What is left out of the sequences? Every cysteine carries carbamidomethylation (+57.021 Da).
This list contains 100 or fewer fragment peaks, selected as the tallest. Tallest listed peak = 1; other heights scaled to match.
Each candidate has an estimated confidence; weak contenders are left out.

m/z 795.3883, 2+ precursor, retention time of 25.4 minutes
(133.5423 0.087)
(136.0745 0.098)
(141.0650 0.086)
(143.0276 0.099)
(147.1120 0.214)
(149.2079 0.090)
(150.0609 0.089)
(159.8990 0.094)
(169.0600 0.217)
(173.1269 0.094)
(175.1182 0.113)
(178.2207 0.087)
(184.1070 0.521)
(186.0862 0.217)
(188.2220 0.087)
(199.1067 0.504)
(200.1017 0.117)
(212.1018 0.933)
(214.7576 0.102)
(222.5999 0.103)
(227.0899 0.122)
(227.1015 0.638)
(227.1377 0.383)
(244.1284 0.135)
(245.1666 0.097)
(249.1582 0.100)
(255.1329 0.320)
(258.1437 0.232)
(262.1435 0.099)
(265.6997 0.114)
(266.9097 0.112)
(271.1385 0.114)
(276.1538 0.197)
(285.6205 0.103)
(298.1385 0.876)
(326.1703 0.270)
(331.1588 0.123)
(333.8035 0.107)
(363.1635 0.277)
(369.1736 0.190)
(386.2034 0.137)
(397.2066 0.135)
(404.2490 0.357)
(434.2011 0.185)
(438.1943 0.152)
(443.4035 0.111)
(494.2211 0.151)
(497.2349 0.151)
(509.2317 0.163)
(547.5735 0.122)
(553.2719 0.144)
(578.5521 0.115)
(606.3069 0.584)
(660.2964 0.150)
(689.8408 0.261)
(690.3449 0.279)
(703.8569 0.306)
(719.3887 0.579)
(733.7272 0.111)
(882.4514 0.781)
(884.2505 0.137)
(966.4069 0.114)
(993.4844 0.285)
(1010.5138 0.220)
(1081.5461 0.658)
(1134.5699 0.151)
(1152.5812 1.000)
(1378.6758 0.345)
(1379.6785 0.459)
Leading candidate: [Delta:H(2)C(2)]-ANPEAAQYISDKEK (fairly high, 85%)
Calculated monoisotopic mass: 1588.7733 Da; Precursor mass error: -7.1 ppm; Intensity explained: 71%; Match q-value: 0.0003; Neutral mass: 1588.762 Da; Residues the ladder does not order: A1-N2, P3-E4, S10-D11
Matched peaks: 136.0745 = imm(Y), 147.1120 = y1, 184.1070 = a2, 199.1067 = internal PE-CO, 200.1017 = internal AQ, 212.1018 = b2, 227.1015 = internal PE, 244.1284 = internal DK, 258.1437 = y2-H2O, 271.1385 = internal AAQ, 276.1538 = y2, 298.1385 = internal PEA, 331.1588 = internal SDK, 363.1635 = internal AQY, 369.1736 = internal PEAA, 404.2490 = y3, 434.2011 = internal AAQY, 438.1943 = b4, 497.2349 = internal PEAAQ, 509.2317 = b5, 606.3069 = y5, 660.2964 = internal PEAAQY, 689.8408 = y12²⁺, 690.3449 = y12²⁺ M+1, 719.3887 = y6, 882.4514 = y7, 993.4844 = y8-NH3, 1010.5138 = y8, 1081.5461 = y9, 1134.5699 = y10-H2O, 1152.5812 = y10, 1378.6758 = y12, 1379.6785 = y12 M+1

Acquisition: Taxonomy: Flavobacterium johnsoniae UW101. Sample details: strain: UW101; material: soluble fraction; extract: SDS-PAGE gel bands, trypsin digest. For digestion, trypsin was used. Note that the instrument was Orbitrap Fusion Lumos.